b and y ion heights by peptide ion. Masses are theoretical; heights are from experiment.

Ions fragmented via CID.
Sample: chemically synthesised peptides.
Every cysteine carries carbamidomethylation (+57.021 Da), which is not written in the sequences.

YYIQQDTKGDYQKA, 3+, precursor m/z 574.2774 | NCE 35
218.150 2 y(2)
255.140 1 y(4)++
327.134 14 b(2)
341.164 1 y(6)++
346.208 1 y(3)
405.211 2 y(7)++
440.218 4 b(3)
455.735 11 y(8)++
509.272 6 y(4)
513.249 3 y(9)++
520.756 15 b(8)++
549.267 3 b(9)++
568.277 3 b(4)
577.278 1 y(10)++
606.780 2 b(10)++
624.299 2 y(5)
641.307 16 y(11)++
681.320 4 y(6)
688.312 3 b(11)++
696.335 2 b(5)
697.849 100 y(12)++
752.341 3 b(12)++
779.381 16 y(13)++
809.415 1 y(7)
811.362 3 b(6)
816.389 3 b(13)++
910.463 1 y(8)
912.410 1 b(7)
1025.490 1 y(9)
1040.505 1 b(8)
1097.526 1 b(9)
1153.548 1 y(10)
1212.553 1 b(10)
1281.607 1 y(11)
1375.616 1 b(11)

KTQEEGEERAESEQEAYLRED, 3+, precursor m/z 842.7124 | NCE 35
244.129 1 b(4)++
263.087 1 y(2)
337.161 1 b(6)++
348.172 1 y(5)++
358.208 1 b(3)
419.188 3 y(3)
448.211 1 y(7)++
466.204 1 b(8)++
487.251 1 b(4)
512.241 1 y(8)++
532.273 4 y(4)
544.254 1 b(9)++
579.773 1 b(10)++
616.294 2 b(5)
620.278 1 y(10)++
644.294 7 b(11)++
673.315 1 b(6)
687.810 1 b(12)++
695.336 8 y(5)
720.318 1 y(12)++
752.332 6 b(13)++
766.373 16 y(6)
798.368 32 y(13)++
802.358 8 b(7)
816.361 6 b(14)++
862.890 33 y(14)++
880.882 9 b(15)++
895.416 7 y(7)
916.401 7 b(16)++
927.411 3 y(15)++
931.400 2 b(8)
955.922 36 y(16)++
997.932 3 b(17)++
1020.443 25 y(17)++
1023.474 9 y(8)
1054.474 4 b(18)++
1084.964 28 y(18)++
1087.501 1 b(9)
1148.994 23 y(19)++
1152.517 2 y(9)
1158.539 1 b(10)
1197.046 1 b(20)++
1199.517 100 y(20)++
1239.549 8 y(10)
1287.581 1 b(11)
1368.591 1 y(11)
1374.613 1 b(12)
1439.629 1 y(12)
1503.656 1 b(13)
1595.730 1 y(13)
1724.772 1 y(14)

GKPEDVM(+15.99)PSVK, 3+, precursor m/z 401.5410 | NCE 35
142.092 1 b(3)++
147.113 4 y(1)
167.110 1 y(3)++
186.124 19 b(2)
206.613 1 b(4)++
215.637 12 y(4)++
246.181 1 y(2)
264.127 2 b(5)++
283.176 1 b(3)
289.154 18 y(5)++
313.661 43 b(6)++
333.213 4 y(3)
338.689 22 y(6)++
387.179 76 b(7)++
396.202 4 y(7)++
412.219 8 b(4)
430.266 88 y(4)
435.705 1 b(8)++
460.723 13 y(8)++
479.221 4 b(9)++
509.250 100 y(9)++
527.246 22 b(5)
573.297 1 y(10)++
577.301 35 y(5)
626.314 10 b(6)
676.370 1 y(6)
773.350 3 b(7)
791.397 1 y(7)
920.439 1 y(8)

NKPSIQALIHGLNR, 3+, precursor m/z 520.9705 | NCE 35
175.119 1 y(1)
214.119 1 b(4)++
243.145 2 b(2)
270.661 1 b(5)++
289.162 1 y(2)
298.667 3 y(5)++
334.690 1 b(6)++
340.198 1 b(3)
355.209 1 y(6)++
370.208 1 b(7)++
402.246 1 y(3)
411.751 1 y(7)++
426.751 1 b(8)++
427.230 1 b(4)
447.269 1 y(8)++
459.267 5 y(4)
483.293 2 b(9)++
511.299 1 y(9)++
540.314 1 b(5)
551.822 2 b(10)++
567.841 1 y(10)++
580.333 1 b(11)++
596.326 6 y(5)
611.357 2 y(11)++
636.875 1 b(12)++
659.883 100 y(12)++
668.373 1 b(6)
693.896 1 b(13)++
709.410 2 y(6)
739.410 1 b(7)
822.494 1 y(7)
852.494 1 b(8)
893.532 1 y(8)
965.578 1 b(9)
1021.590 1 y(9)
1102.637 1 b(10)
1134.674 1 y(10)
1221.706 1 y(11)

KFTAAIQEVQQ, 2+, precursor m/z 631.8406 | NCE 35
260.150 1 b(5)++
275.135 28 y(2)
276.171 8 b(2)
374.203 13 y(3)
377.218 7 b(3)
380.721 1 b(7)++
445.243 3 b(8)++
448.255 13 b(4)
494.777 7 b(9)++
503.246 20 y(4)
519.293 35 b(5)
558.806 17 b(10)++
632.377 1 b(6)
744.389 33 y(6)
760.435 41 b(7)
815.426 15 y(7)
886.463 10 y(8)
889.478 31 b(8)
987.511 8 y(9)
988.546 100 b(9)
1116.605 90 b(10)
1134.579 1 y(10)

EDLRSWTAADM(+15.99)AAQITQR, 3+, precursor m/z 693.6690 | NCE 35
245.077 1 b(2)
259.158 1 y(4)++
301.151 1 b(5)++
303.178 17 y(2)
323.188 4 y(5)++
358.161 2 b(3)
358.706 2 y(6)++
394.190 1 b(6)++
394.225 1 y(7)++
404.225 73 y(3)
467.742 8 y(8)++
480.233 3 b(8)++
514.262 3 b(4)
515.751 5 b(9)++
517.309 47 y(4)
525.256 13 y(9)++
560.774 8 y(10)++
573.265 12 b(10)++
596.293 7 y(11)++
601.294 2 b(5)
645.368 65 y(5)
646.782 46 b(11)++
646.817 46 y(12)++
682.301 43 b(12)++
716.405 51 y(6)
717.820 35 b(13)++
739.856 1 y(13)++
781.849 61 b(14)++
787.373 27 b(6)
787.442 27 y(7)
838.391 100 b(15)++
861.423 1 y(15)++
888.915 24 b(16)++
917.965 3 y(16)++
934.477 8 y(8)
952.944 30 b(17)++
959.458 13 b(8)
1030.495 9 b(9)
1049.504 7 y(9)
1120.542 2 y(10)
1145.522 6 b(10)
1191.579 1 y(11)
1292.558 1 b(11)
1292.626 1 y(12)
1363.595 1 b(12)
1434.632 2 b(13)

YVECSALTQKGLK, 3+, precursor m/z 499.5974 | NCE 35
147.113 1 y(1)
260.197 1 y(2)
263.139 7 b(2)
287.190 1 y(5)++
317.218 1 y(3)
337.713 1 y(6)++
392.182 1 b(3)
394.255 1 y(7)++
429.774 1 y(8)++
445.313 1 y(4)
473.290 2 y(9)++
552.212 1 b(4)
553.305 5 y(10)++
573.372 1 y(5)
590.787 1 b(10)++
617.827 100 y(11)++
639.244 1 b(5)
667.361 7 y(12)++
674.420 1 y(6)
675.840 1 b(12)++
710.281 1 b(6)
787.504 1 y(7)
823.365 1 b(7)
858.541 1 y(8)
924.413 1 b(8)
945.573 1 y(9)
1052.472 1 b(9)

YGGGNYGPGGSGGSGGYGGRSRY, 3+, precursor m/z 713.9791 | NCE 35
213.111 1 y(3)++
221.092 1 b(2)
278.114 1 b(3)
291.161 1 y(4)++
319.672 1 y(5)++
335.135 1 b(4)
338.182 1 y(2)
348.183 1 y(6)++
425.214 1 y(3)
429.714 1 y(7)++
449.178 2 b(5)
458.225 1 y(8)++
486.736 1 y(9)++
530.252 1 y(10)++
558.763 1 y(11)++
581.315 1 y(4)
587.273 3 y(12)++
612.241 3 b(6)
630.789 2 y(13)++
638.337 1 y(5)
659.300 4 y(14)++
669.263 1 b(7)
687.811 3 y(15)++
695.358 1 y(6)
736.337 53 y(16)++
764.848 100 y(17)++
766.315 27 b(8)
823.337 1 b(9)
846.380 30 y(18)++
858.362 1 b(20)++
858.422 1 y(7)
880.358 1 b(10)
901.878 1 b(21)++
903.401 8 y(19)++
915.443 1 y(8)
931.912 5 y(20)++
960.423 10 y(21)++
967.390 1 b(11)
972.465 1 y(9)
979.928 1 b(22)++
988.933 10 y(22)++
1024.412 1 b(12)
1059.497 1 y(10)
1081.433 1 b(13)
1116.518 1 y(11)
1168.465 1 b(14)
1173.540 1 y(12)
1225.487 1 b(15)
1260.572 1 y(13)
1282.508 1 b(16)
1445.572 1 b(17)

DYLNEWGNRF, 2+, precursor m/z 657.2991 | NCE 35
279.098 21 b(2)
322.187 6 y(2)
340.169 1 y(5)++
392.182 14 b(3)
404.690 1 y(6)++
436.230 11 y(3)
461.712 2 y(7)++
493.252 55 y(4)
506.225 8 b(4)
518.254 29 y(8)++
574.760 100 b(9)++
599.786 5 y(9)++
635.267 38 b(5)
679.331 49 y(5)
808.374 18 y(6)
821.346 23 b(6)
878.368 3 b(7)
922.417 39 y(7)
992.411 4 b(8)
1035.501 14 y(8)
1148.512 8 b(9)

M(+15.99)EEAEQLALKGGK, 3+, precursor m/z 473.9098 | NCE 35
147.113 1 y(1)
195.129 4 y(4)++
204.134 1 y(2)
251.671 2 y(5)++
261.156 7 y(3)
277.085 9 b(2)
287.190 12 y(6)++
343.732 9 y(7)++
389.251 6 y(4)
406.128 10 b(3)
407.761 29 y(8)++
477.165 1 b(4)
502.335 19 y(5)
507.801 36 y(10)++
572.322 100 y(11)++
573.372 42 y(6)
580.287 3 b(10)++
606.208 6 b(5)
608.798 1 b(11)++
636.843 30 y(12)++
637.308 30 b(12)++
686.456 10 y(7)
734.266 16 b(6)
814.515 1 y(8)
847.350 2 b(7)
918.387 1 b(8)
943.557 1 y(9)
1014.594 1 y(10)
1031.471 1 b(9)

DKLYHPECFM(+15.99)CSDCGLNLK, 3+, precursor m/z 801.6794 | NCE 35
244.129 2 b(2)
244.166 2 y(4)++
260.197 2 y(2)
329.171 1 b(5)++
357.213 5 b(3)
374.240 6 y(3)
377.698 1 b(6)++
410.205 2 y(7)++
442.219 2 b(7)++
487.324 4 y(4)
520.277 7 b(4)
522.234 8 b(8)++
544.345 9 y(5)
595.769 5 b(9)++
607.254 5 y(10)++
657.336 56 b(5)
669.286 12 b(10)++
680.788 3 y(11)++
704.376 19 y(6)
749.302 15 b(11)++
754.388 5 b(6)
760.804 13 y(12)++
792.818 47 b(12)++
819.403 16 y(7)
825.325 1 y(13)++
850.331 11 b(13)++
873.851 100 y(14)++
883.431 4 b(7)
906.435 17 y(8)
930.346 4 b(14)++
942.381 19 y(15)++
958.857 4 b(15)++
1023.912 16 y(16)++
1043.462 8 b(8)
1066.466 16 y(9)
1072.421 12 b(17)++
1080.454 24 y(17)++
1128.963 9 b(18)++
1144.502 2 y(18)++
1190.530 4 b(9)
1213.501 5 y(10)
1337.565 3 b(10)
1360.569 3 y(11)
1520.600 1 y(12)
1699.655 1 b(13)